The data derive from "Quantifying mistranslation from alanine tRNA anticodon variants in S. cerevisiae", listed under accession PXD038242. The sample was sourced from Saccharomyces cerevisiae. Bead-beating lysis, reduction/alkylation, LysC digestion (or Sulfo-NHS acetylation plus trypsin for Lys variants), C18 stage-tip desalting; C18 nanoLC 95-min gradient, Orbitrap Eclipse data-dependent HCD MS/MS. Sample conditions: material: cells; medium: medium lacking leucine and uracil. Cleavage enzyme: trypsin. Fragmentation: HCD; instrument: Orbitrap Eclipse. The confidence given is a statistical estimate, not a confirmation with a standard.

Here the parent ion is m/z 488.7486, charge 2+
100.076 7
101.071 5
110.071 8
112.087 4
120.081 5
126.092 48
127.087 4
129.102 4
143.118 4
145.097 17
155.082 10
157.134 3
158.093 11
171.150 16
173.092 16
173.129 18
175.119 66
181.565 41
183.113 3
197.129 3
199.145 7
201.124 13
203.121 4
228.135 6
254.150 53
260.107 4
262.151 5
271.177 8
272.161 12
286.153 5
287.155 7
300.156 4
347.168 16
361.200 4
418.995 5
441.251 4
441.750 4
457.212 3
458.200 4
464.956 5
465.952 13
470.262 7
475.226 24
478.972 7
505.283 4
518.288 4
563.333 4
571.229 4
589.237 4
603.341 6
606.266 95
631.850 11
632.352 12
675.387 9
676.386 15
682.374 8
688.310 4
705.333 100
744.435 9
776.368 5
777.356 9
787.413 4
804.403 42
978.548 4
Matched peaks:
705.33: y6+
606.27: y5+
175.12: y1+
254.15: b3-H2O+
804.40: y7+
475.23: y4+
173.13: internal TV-CO
145.10: a2+
173.09: b2+
347.17: y3+
171.15: internal VV-CO
201.12: internal TV
272.16: b3+
158.09: y1-NH3+
155.08: b2-H2O+
199.15: internal VV
101.07: imm. Q
260.11: internal MQ
589.24: y5-NH3+
688.31: y6-NH3+
458.20: y4-NH3+
112.09: imm. R-NH3
183.11: internal TV-H2O
457.21: y4-H2O+
Potential peptides:
1. ATVVMQGDR: 0.99
PTMs: none | Matched intensity: 63% | Bond coverage: 6 of 8 | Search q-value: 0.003 | Protein: Mitochondrial-processing peptidase subunit alpha (MAS2, P11914) | Protein positions: 442-450 | Organism: Saccharomyces cerevisiae | Precursor neutral mass: 975.483 Da | Order taken from the database: A1-T2, G7-D8